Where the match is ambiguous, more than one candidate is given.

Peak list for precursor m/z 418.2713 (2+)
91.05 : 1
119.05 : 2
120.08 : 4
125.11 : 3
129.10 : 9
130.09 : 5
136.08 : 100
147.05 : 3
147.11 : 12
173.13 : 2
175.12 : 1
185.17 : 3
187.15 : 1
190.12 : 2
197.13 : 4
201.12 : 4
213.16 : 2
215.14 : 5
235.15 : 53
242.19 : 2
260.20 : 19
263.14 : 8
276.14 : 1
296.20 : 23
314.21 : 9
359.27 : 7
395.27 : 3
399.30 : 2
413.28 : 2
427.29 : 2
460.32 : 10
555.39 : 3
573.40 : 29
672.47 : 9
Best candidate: YVLTVLK
Estimated confidence: 0.99
PTMs: none
Chemical formula: C41H70N8O10
Calculated monoisotopic mass: 834.5215 Da
Bonds covered: 6 of 6
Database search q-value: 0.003
Organism: Bombyx mori
Peak annotations: 129.10 (y1-H2O) | 130.09 (y1-NH3) | 136.08 (imm. Y) | 147.11 (y1) | 173.13 (internal TV-CO) | 185.17 (internal VL-CO) | 187.15 (internal LT-CO) | 197.13 (internal LT-H2O) | 201.12 (internal TV) | 213.16 (internal VL) | 215.14 (internal LT) | 235.15 (a2) | 242.19 (y2-H2O) | 260.20 (y2) | 263.14 (b2) | 296.20 (internal VLT-H2O) | 314.21 (internal VLT) | 359.27 (y3) | 413.28 (internal VLTV) | 427.29 (internal LTVL) | 460.32 (y4) | 555.39 (y5-H2O) | 573.40 (y5) | 672.47 (y6)

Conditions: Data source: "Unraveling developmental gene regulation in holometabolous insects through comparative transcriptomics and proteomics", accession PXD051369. The sample is from Bombyx mori. Sample conditions: material: whole animal; time: egg, freshly laid (white); stage: egg. Digested with trypsin. The peptide ions were fragmented by HCD; the mass spectrometer was Orbitrap Exploris 480.